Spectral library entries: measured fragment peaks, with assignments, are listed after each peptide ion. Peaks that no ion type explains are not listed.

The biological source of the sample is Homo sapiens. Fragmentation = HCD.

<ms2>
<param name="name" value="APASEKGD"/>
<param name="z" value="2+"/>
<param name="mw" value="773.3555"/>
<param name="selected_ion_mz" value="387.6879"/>
<mz>352.168 606.276 141.103 535.239 169.098 319.162 240.135 343.163 703.330 448.207 588.264 416.217 258.146 385.174 191.067 345.179 134.046 513.267</mz>
<intensity>100 45 31 26 23 10 8 8 8 4 4 3 3 2 2 2 2 1</intensity>
<ion>"y7++" "y6" "a2" "y5" "b2" "y3" "b3" "y7-H2O++" "y7" "y4" "y6-H2O" "internal ASEK" "internal EK" "internal PASE" "y2" "internal SEK" "y1" "internal PASEK"</ion>
</ms2>
Conf.: 0.99